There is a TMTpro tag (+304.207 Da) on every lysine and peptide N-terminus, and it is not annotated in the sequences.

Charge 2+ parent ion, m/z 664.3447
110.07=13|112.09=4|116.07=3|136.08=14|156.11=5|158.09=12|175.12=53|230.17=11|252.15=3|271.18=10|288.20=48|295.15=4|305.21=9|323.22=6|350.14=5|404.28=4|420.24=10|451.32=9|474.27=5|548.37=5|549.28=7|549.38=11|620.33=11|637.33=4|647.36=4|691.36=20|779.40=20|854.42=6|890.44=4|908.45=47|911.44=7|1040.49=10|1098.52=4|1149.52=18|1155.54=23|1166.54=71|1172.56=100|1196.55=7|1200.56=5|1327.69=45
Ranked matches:
1) DEAAYGELR, 99%
Elemental formula: C51[13C]7H91N13[15N]2O20
Theoretical neutral mass: 1326.6740 Da
Mass error: +0.6 ppm
Share of listed intensity explained: 53%
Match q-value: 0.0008
From protein: Proteasome activator complex subunit 2 (PSME2, Q9UL46)
Neutral mass: 1326.675 Da
Peak identities: 112.09 [Imm-R-NH3] | 136.08 [Imm-Y] | 158.09 [y1-NH3] | 175.12 [y1] | 271.18 [y2-NH3] | 288.20 [y2] | 305.21 [tag ion] | 350.14 [internal YGE] | 420.24 [b1] | 474.27 [y4] | 549.28 [b2] | 620.33 [b3] | 637.33 [y5] | 691.36 [b4] | 779.40 [y7] | 854.42 [b5] | 890.44 [y8-H2O] | 908.45 [y8] | 911.44 [b6] | 1040.49 [b7] | 1327.69 [prec]

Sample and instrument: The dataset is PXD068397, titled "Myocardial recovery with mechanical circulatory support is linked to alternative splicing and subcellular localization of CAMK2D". The sample is from Homo sapiens. The proteins had been digested by trypsin. Instrument = Q Exactive HF-X. Charge deconvolution was applied to those fragments whose charge was readable.